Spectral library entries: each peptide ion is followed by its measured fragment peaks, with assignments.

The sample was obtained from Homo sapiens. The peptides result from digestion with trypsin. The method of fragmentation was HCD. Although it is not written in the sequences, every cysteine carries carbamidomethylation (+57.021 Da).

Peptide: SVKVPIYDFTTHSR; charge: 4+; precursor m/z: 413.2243
110.073 6 immonium H
119.050 9
120.082 43 immonium F
129.103 33
136.077 100 immonium Y
143.119 12
159.114 29 a2
175.120 13 y1
176.108 4
181.135 4
183.150 24 internal PI-CO
187.109 8 b2
200.110 5 y3 2+
207.115 5
210.162 8
211.146 6 internal PI
221.130 6 internal FT-CO
228.172 6 internal VK
233.093 15
235.109 33 internal DF-CO
241.628 4 y4-H2O 2+
242.169 21
249.125 4 internal FT
250.634 4 y4 2+
251.104 21 internal YD-CO
256.167 13 b5 2+
262.152 21 y2
263.105 9 internal DF
279.099 33 internal YD
292.152 4 y5-H2O 2+
298.712 17
301.159 18 y5 2+
315.205 11 b3
325.225 6 internal KVP
353.220 5
355.236 6
356.683 6
365.688 7 y6-H2O 2+
374.693 45 y6 2+
392.745 6
396.263 31 b4-H2O
399.212 30 y3
423.200 7 y7-H2O 2+
432.206 44 y7 2+
438.310 6 internal KVPI
441.272 41
452.291 8
489.240 4 internal PIYD
495.730 5
500.261 50 y4
504.735 12 y8-H2O 2+
511.327 55 b5
513.739 51 y8 2+
514.808 47
525.341 7
565.378 4
601.308 63 y5
618.807 9 y10 2+
624.413 17 b6
748.377 44 y6
845.395 5 y7-H2O
846.381 4 y7-NH3
863.405 35 y7
1026.468 9 y8
Match confidence: 0.99

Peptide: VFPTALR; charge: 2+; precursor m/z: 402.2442
120.082 40 immonium F
171.114 4 internal PT-CO
175.120 10 y1
199.109 2 internal PT
219.150 45 a2
239.095 1
247.146 8 b2
252.135 1 internal PTA-H2O
270.145 1 internal PTA
272.174 3
279.175 50 y5 2+
288.203 1 y2
295.104 1
342.214 1 y3-NH3
352.709 1 y6 2+
355.234 1
359.241 12 y3
383.230 1 internal PTAL
442.277 1 y4-H2O
460.290 28 y4
470.274 4
539.334 6 y5-H2O
540.318 5 y5-NH3
557.343 100 y5
558.434 1
563.331 3
704.418 3 y6
708.599 1
Match confidence: 0.99